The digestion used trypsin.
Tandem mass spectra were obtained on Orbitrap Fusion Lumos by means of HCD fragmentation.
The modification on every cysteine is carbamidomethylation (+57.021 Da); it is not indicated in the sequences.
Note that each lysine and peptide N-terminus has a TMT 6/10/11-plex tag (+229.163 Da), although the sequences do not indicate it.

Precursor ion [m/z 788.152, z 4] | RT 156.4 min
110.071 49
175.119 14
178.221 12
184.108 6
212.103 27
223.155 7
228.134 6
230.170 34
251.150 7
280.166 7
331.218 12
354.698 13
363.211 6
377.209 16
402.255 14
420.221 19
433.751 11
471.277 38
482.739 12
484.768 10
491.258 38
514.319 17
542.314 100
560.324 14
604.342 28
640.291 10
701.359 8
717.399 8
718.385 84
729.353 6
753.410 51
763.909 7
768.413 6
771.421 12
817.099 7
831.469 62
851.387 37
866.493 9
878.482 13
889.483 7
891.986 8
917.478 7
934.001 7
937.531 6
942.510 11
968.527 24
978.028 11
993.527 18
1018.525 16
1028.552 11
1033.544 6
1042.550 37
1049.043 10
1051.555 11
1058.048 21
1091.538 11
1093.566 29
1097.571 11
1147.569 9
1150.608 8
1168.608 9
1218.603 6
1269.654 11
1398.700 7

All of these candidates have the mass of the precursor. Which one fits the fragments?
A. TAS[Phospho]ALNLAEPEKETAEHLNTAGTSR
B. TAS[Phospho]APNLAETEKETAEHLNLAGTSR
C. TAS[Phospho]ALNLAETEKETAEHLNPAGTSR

The peptide is TAS[Phospho]APNLAETEKETAEHLNLAGTSR (B). Matched b and y ion counts: 8 for A, 21 for B and 7 for C.

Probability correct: 0.99
Peak identities: 175.119 -> y1, 420.221 -> y4, 491.258 -> y5, 604.342 -> y6, 718.385 -> y7, 831.469 -> y8, 968.527 -> y9, 484.768 -> y9(2+), 1097.571 -> y10, 1168.608 -> y11, 1269.654 -> y12, 1398.700 -> y13, 878.482 -> y14(2+), 993.527 -> y16(2+), 1058.048 -> y17(2+), 1093.566 -> y18(2+), 331.218 -> b1, 402.255 -> b2, 640.291 -> b4, 851.387 -> b6, 1091.538 -> b16(2+), 701.359 -> y7-NH3, 1150.608 -> y11-H2O, 934.001 -> y15-H2O(2+), 1049.043 -> y17-H2O(2+), 471.277 -> b3-H3PO4, 542.314 -> b4-H3PO4, 753.410 -> b6-H3PO4, 866.493 -> b7-H3PO4, 937.531 -> b8-H3PO4, 891.986 -> b13-H3PO4(2+), 942.510 -> b14-H3PO4(2+), 978.028 -> b15-H3PO4(2+), 1042.550 -> b16-H3PO4(2+), 184.108 -> int(PN-CO), 212.103 -> int(PN), 223.155 -> int(HL-CO), 228.134 -> int(NL), 251.150 -> int(HL), 717.399 -> int(ETEK), 110.071 -> imm(H), 230.170 -> intact tag